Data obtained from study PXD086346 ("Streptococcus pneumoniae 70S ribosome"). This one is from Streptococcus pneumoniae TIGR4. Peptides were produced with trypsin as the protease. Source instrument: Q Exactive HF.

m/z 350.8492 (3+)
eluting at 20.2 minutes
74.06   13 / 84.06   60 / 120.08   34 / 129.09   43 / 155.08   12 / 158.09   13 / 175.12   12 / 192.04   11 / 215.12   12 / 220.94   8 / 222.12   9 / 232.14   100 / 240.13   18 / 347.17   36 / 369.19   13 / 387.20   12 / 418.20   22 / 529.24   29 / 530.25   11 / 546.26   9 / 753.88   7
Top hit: QKFTQADGR (confidence 0.99)
Modifications: none | Calculated mass: 1049.5254 Da | Mass error: +0.3 ppm | Share of listed intensity explained: 64% | Bond coverage: 5 of 8 | From protein: Large ribosomal subunit protein bL31B (rpmE2, P66200) | Protein's organism: Streptococcus pneumoniae | Order taken from the database: Q1-T4
Fragment ions:
74.06   13 (imm(T)) / 84.06   60 (none) / 120.08   34 (b(2)-H2O(2+)) / 129.09   43 (none) / 155.08   12 (none) / 158.09   13 (y(1)-NH3) / 175.12   12 (y(1)) / 192.04   11 (none) / 215.12   12 (y(2)-NH3) / 220.94   8 (none) / 222.12   9 (none) / 232.14   100 (y(2)) / 240.13   18 (b(2)-NH3) / 347.17   36 (y(3)) / 369.19   13 (none) / 387.20   12 (b(3)-NH3) / 418.20   22 (y(4)) / 529.24   29 (y(5)-NH3) / 530.25   11 (none) / 546.26   9 (y(5)) / 753.88   7 (none)